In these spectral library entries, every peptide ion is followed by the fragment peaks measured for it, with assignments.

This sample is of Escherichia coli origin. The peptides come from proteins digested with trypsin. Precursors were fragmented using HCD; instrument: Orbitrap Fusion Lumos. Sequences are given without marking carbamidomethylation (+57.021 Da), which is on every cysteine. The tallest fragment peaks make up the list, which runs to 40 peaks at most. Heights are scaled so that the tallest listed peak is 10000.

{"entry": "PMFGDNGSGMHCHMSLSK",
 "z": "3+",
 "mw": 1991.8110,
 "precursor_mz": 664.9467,
 "data": [
  {"mz": 153.103, "intensity": 1554},
  {"mz": 178.288, "intensity": 648},
  {"mz": 201.106, "intensity": 3296, "label": "a2+"},
  {"mz": 215.104, "intensity": 518},
  {"mz": 229.101, "intensity": 2472, "label": "b2+"},
  {"mz": 232.167, "intensity": 322},
  {"mz": 234.146, "intensity": 653, "label": "y2+"},
  {"mz": 243.135, "intensity": 329},
  {"mz": 328.188, "intensity": 542},
  {"mz": 369.226, "intensity": 279},
  {"mz": 376.171, "intensity": 572, "label": "b3+"},
  {"mz": 434.263, "intensity": 385, "label": "y4+"},
  {"mz": 457.231, "intensity": 480},
  {"mz": 500.759, "intensity": 249},
  {"mz": 548.220, "intensity": 293, "label": "b5+"},
  {"mz": 557.302, "intensity": 1222},
  {"mz": 565.304, "intensity": 301, "label": "y5+"},
  {"mz": 585.290, "intensity": 583},
  {"mz": 614.815, "intensity": 329},
  {"mz": 644.339, "intensity": 2557},
  {"mz": 655.344, "intensity": 360},
  {"mz": 658.944, "intensity": 606, "label": "prec-H2O+++"},
  {"mz": 684.359, "intensity": 421, "label": "y6-H2O+"},
  {"mz": 702.363, "intensity": 334, "label": "y6+"},
  {"mz": 723.311, "intensity": 1320, "label": "y13++"},
  {"mz": 743.408, "intensity": 1641},
  {"mz": 780.824, "intensity": 553, "label": "y14++"},
  {"mz": 809.335, "intensity": 2951, "label": "y15++"},
  {"mz": 854.441, "intensity": 419},
  {"mz": 862.394, "intensity": 612, "label": "y7+"},
  {"mz": 871.466, "intensity": 1482},
  {"mz": 873.864, "intensity": 664, "label": "y16-H2O++"},
  {"mz": 882.869, "intensity": 10000, "label": "y16++"},
  {"mz": 939.384, "intensity": 261, "label": "y17-H2O++"},
  {"mz": 939.881, "intensity": 377, "label": "y17-NH3++"},
  {"mz": 948.389, "intensity": 3026, "label": "y17++"},
  {"mz": 999.452, "intensity": 475, "label": "y8+"},
  {"mz": 1000.509, "intensity": 1525},
  {"mz": 1113.592, "intensity": 297},
  {"mz": 1187.515, "intensity": 298, "label": "y10+"}
]}
Confidence in the match: very high, 99%